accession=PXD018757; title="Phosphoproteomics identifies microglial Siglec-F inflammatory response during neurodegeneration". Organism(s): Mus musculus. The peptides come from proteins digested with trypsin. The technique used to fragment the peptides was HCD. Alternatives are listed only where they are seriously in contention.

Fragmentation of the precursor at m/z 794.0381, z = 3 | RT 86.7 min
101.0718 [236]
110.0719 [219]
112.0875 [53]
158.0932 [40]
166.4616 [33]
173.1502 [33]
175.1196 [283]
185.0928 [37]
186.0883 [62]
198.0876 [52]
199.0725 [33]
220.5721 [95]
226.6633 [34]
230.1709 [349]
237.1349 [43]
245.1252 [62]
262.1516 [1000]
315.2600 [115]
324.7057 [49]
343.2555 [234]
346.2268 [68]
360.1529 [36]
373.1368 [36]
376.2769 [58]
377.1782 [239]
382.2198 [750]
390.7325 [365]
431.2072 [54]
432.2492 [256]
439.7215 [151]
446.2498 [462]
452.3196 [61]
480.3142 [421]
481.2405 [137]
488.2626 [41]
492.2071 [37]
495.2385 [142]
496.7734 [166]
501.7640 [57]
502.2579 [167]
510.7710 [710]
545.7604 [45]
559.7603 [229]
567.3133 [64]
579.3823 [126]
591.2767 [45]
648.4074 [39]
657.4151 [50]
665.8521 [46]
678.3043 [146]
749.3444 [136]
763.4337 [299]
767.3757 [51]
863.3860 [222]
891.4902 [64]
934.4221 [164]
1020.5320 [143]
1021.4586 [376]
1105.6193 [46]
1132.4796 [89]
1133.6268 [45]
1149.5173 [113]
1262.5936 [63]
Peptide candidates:
#1 [+229.1629]-IHVS[+79.9663]DQELQSANASVDDSR [0.99]
Modifications: a TMT 6/10/11-plex tag on the N-terminus and phosphorylation on S4 | Formula: C91[13C]4H156N28[15N]O40P | Calculated monoisotopic mass: 2379.0907 Da | Error: +0.8 ppm | Residues whose order the peaks leave open: S4-D5
Identified fragments: imm. Q (101.07), imm. H (110.07), imm. R-NH3 (112.09), y1-NH3+ (158.09), y1+ (175.12), internal-AN (186.09), cleaved tag (230.17), internal-HV (237.13), y2-NH3+ (245.13), y2+ (262.15), a1+ (315.26), b4-H3PO4++ (324.71), b1+ (343.26), y3-NH3+ (360.15), internal-DQE (373.14), y3+ (377.18), b5-H3PO4++ (382.22), b5++ (431.21), b6-H3PO4++ (446.25), a2+ (452.32), b2+ (480.31), y4+ (492.21), b6++ (495.24), b7-H3PO4++ (510.77), b7++ (559.76), b8-H3PO4++ (567.31), b3+ (579.38), y5+ (591.28), b4-H3PO4+ (648.41), y6+ (678.30), y7+ (749.34), b5-H3PO4+ (763.43), y8+ (863.39), b6-H3PO4+ (891.49), y9+ (934.42), b7-H3PO4+ (1020.53), y10+ (1021.46), y11-NH3+ (1132.48), b8-H3PO4+ (1133.63), y11+ (1149.52), y12+ (1262.59)